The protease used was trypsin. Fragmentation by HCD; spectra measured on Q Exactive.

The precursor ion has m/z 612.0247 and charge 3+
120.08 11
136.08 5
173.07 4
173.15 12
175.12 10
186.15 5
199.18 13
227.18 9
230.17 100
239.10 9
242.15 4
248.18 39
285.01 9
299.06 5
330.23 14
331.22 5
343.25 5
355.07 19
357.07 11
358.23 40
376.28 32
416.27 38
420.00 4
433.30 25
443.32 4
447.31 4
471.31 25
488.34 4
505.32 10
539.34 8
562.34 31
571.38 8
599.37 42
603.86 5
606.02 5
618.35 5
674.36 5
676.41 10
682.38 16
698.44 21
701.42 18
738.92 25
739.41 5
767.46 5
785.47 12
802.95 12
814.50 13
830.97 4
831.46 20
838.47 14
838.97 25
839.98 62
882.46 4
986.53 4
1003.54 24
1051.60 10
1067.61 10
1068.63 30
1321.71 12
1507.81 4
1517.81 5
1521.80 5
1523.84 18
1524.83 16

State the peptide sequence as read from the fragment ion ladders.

Converting the precursor at m/z 612.0247 (3+) to neutral mass gives 1833.052 Da.

The y ions, taken from the C-terminus, build up from water plus a proton (19.018):
y1 376.28: +357.26 = K(+229.16)
y2 433.30: +57.02 = G
y3 562.34: +129.04 = E
MH+ minus the last y ion: 1271.72 = a gap (residues unknown)

b ladder as read from the N-terminus, with a proton (1.007) as the base:
b1 358.23: +357.22 = Q with the terminal +229.16
b2 471.31: +113.08 = L/I
b3 599.37: +128.06 = Q
b4 698.44: +99.07 = V
b5 785.47: +87.03 = S
b? 1003.54: +218.07 = possibly A + M(+15.99), or M + S (order not shown)

Given the precursor mass, the b ion at 1003.54 and the y ion at 562.34 break bonds that are 269.19 apart: possibly L/I + R (order not shown)

That gives (+229.16)-QLQVS(218.07 Da)(269.19 Da)EGK(+229.16); these steps do not settle the rest. Leu and Ile weigh the same, so both are written L.

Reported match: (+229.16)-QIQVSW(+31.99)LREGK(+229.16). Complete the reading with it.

218.07 Da is W(+31.99), whose residues add up to 218.069.
269.19 Da is LR, whose residues add up to 269.185.
Peptide mass: 1833.051 Da (calculated).

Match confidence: good, 90%
Ions assigned: y1 at 376.28 | y2 at 433.30 | y3 at 562.34 | y5^2 at 416.27 | y8^2 at 618.35 | y9^2 at 682.38 | y10^2 at 738.92 | b1 at 358.23 | b2 at 471.31 | b3 at 599.37 | b4 at 698.44 | b5 at 785.47 | b6 at 1003.54 | y4-NH3 at 701.42 | y5-NH3 at 814.50 | b5-H2O at 767.46 | a1 at 330.23 | a2 at 443.32 | a3 at 571.38 | parent-H2O^3 at 606.02 | internal IQ at 242.15 | cleaved tag at 230.17